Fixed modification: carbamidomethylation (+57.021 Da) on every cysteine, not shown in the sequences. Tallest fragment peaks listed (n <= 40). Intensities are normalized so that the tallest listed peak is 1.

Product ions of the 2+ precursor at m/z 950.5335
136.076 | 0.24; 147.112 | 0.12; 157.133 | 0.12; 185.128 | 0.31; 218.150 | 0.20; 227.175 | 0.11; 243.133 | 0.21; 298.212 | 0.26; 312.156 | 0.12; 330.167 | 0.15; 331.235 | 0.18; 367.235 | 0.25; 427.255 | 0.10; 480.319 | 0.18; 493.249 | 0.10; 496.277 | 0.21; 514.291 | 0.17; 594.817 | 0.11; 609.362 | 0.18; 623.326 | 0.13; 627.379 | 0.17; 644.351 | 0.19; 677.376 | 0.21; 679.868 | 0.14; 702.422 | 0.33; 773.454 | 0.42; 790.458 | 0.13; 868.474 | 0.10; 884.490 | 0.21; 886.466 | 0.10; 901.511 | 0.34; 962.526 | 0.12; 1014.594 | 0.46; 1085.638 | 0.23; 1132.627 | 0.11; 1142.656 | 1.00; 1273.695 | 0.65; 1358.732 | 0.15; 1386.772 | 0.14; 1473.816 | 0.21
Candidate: ALLESLMGALQAGNSLLAK
Confidence: 0.99
Elemental formula: C83H146N22O26S | Calculated mass: 1899.0499 Da | Error: +1.3 ppm | Backbone bonds with an ion: 14 of 18 | Source protein: Ig-like domain-containing protein (PSYICH_LOCUS13317, A0A9P0D3B4) | Neutral mass: 1899.052 Da | Order taken from the database: A1-L2, G13-L16
Identified fragments:
147.11: y1
157.13: a2
185.13: b2
218.15: y2
227.18: int. LL
243.13: int. LE
298.21: b3
312.16: int. LES-H2O
330.17: int. LES
331.24: y3
427.26: b4
496.28: b5-H2O
514.29: b5
609.36: b6-H2O
627.38: b6
702.42: y7
773.45: y8
868.47: b9-H2O
884.49: y9-NH3
886.47: b9
901.51: y9
1014.59: y10
1085.64: y11
1142.66: y12
1273.70: y13
1386.77: y14
1473.82: y15

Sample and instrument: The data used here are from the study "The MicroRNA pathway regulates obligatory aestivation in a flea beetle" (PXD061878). Source species: Psylliodes chrysocephalus. Sample details: material: whole body, adult females (pool of 4). The sample was digested using trypsin. The mass spectrometer used was Q Exactive, with HCD as the fragmentation method.